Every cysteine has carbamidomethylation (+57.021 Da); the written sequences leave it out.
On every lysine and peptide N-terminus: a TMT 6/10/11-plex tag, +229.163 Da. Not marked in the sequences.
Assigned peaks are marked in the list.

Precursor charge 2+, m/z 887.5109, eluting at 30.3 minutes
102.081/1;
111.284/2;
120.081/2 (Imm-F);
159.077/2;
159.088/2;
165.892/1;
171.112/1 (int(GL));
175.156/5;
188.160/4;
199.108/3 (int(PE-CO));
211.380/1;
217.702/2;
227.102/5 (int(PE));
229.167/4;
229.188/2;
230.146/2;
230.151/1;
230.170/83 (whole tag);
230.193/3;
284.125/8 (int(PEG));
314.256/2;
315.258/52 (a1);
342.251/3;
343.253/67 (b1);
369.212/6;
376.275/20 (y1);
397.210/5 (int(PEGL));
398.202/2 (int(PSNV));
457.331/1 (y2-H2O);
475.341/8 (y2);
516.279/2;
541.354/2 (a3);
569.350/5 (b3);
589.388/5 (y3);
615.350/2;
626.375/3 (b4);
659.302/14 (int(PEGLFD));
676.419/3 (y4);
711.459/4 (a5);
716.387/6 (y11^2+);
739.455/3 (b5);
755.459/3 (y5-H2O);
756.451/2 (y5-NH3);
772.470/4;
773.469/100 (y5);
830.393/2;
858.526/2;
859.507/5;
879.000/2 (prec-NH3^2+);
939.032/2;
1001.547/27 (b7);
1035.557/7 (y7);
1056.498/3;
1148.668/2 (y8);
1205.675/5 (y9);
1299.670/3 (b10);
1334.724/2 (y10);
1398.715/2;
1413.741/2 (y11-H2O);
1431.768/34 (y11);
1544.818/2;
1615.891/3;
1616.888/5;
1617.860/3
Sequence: IPEGLFDPSNVK, probability 99%
Molecular formula: C76[13C]8H134N16[15N]2O23 | Calculated mass: 1773.0078 Da | Matched intensity: 86% | Backbone bonds with an ion: 10 of 11 | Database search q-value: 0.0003 | Protein: Actin like 6A (ACTL6A, A0A8V0YYJ9) | Location: 296-307 | Species: Gallus gallus | Order not shown by the fragments: F6-D7

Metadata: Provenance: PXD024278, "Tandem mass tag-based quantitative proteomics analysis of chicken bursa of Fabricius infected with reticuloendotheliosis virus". The sample analysed here came from Gallus gallus. The sample: strain: specific-pathogen-free chicken; material: bursa of Fabricius; fraction: 5. Cleavage enzyme: trypsin. Run on Q Exactive Plus, fragmented with HCD.